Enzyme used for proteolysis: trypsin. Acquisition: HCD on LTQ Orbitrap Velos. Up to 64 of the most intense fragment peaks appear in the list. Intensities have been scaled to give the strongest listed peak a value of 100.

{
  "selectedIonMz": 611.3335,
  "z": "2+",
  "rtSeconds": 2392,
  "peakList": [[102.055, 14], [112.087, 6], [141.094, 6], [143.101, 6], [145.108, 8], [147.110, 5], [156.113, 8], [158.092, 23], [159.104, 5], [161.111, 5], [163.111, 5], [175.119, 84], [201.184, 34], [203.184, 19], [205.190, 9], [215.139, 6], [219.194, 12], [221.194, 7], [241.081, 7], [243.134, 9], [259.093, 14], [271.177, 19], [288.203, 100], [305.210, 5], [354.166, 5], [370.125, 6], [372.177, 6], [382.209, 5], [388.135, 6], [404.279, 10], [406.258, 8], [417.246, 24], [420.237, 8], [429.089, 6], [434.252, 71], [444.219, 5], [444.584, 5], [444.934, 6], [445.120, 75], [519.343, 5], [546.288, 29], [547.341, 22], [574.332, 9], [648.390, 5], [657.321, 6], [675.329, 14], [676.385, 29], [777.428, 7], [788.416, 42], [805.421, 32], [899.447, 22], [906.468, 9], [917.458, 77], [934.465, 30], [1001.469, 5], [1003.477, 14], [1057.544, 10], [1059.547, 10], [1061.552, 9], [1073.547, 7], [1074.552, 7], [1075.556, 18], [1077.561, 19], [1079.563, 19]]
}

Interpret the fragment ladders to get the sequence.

Precursor neutral mass is 1220.652 Da (m/z 611.3335, charge state 2+).

Series: y; read from: C-terminus; start: water plus a proton (19.018):
y1 175.119: +156.101 = R
y2 288.203: +113.084 = L/I
y3 417.246: +129.043 = E
y4 546.288: +129.042 = E
y5 675.329: +129.041 = E
y6 788.416: +113.087 = L/I
From the last y ion to the whole peptide (MH+): 433.24 = E with the terminal +304.21

b series, read from the N-terminus, starting from a proton (1.007):
b1 434.252: +433.245 = E with the terminal +304.21
b2 547.341: +113.089 = L/I
b3 676.385: +129.044 = E
b4 805.421: +129.036 = E
b5 934.465: +129.044 = E
Subtracting water and the last b ion from MH+: 269.18 = a gap that fits L/I + R (order open)

The matching peptide is [iTRAQ8plex]-ELEEELR; 1220.656 Da is its calculated mass. The masses do not tell L from I, so that choice is not read from the ladders.

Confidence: very likely
Not ruled out: [iTRAQ8plex]-EIEEELR [long shot]
Interpreted peaks, taking the likeliest candidate:
ion	m/z
y2	288.203
y1	175.119
b1	434.252
y6	788.416
b4	805.421
b5	934.465
y4	546.288
b3	676.385
y3	417.246
y1-NH3	158.092
b2	547.341
y2-NH3	271.177
internal EE	259.093
Imm-E	102.055
y5	675.329
a5	906.468
internal LE	243.134
a1	406.258
internal EE-H2O	241.081
a4	777.428
internal LEE	372.177
internal LE-CO	215.139
Imm-R-NH3	112.087
y5-H2O	657.321
internal EEE	388.135
internal EEE-H2O	370.125
whole tag	305.210
internal LEE-H2O	354.166
a2	519.343
a3	648.390